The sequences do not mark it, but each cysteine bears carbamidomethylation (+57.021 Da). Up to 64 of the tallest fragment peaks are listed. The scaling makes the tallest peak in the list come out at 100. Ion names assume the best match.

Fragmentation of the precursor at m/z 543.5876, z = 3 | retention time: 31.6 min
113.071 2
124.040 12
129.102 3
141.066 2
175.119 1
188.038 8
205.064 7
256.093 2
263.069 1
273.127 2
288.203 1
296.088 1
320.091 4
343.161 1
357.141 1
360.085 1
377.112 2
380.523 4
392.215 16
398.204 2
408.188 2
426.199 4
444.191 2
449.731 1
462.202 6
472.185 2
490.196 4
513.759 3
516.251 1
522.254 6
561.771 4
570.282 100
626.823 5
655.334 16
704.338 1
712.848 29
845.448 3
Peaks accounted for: 175.119 [y1 +R], 392.215 [y8²⁺], 449.731 [y9²⁺ +D], 513.759 [y11²⁺ +GA], 570.282 [y12²⁺ +P(+15.99)], 626.823 [y13²⁺ +L], 655.334 [y14²⁺ +G], 712.848 [y15²⁺ +D], 205.064 [b2 +GM(+15.99)], 320.091 [b3 +D], 377.112 [b4 +G], 490.196 [b5 +L], 561.771 [y12-NH3²⁺], 704.338 [y15-NH3²⁺], 141.066 [b2-CH4SO], 256.093 [b3-CH4SO], 426.199 [b5-CH4SO], 472.185 [b5-H2O], 462.202 [a5], 522.254 [parent-CH4SO³⁺], 263.069 [internal M(+15.99)D], 357.141 [internal P(+15.99)GAD]
Proposed sequence: GM(+15.99)DGLP(+15.99)GADGRPGAP(+15.99)GR
Confidence in the match: very weak, 35%
Other candidates: GM(+15.99)DGLP(+15.99)GADGRP(+15.99)GAPGR, very weak, 35%
Neutral mass: 1627.741 Da

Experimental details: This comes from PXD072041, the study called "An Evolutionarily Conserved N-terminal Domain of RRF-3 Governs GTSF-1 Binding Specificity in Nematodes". Species listed for the study: Caenorhabditis briggsae and Pristionchus pacificus. The digesting enzyme was trypsin. Run on Q Exactive Plus, fragmented with HCD.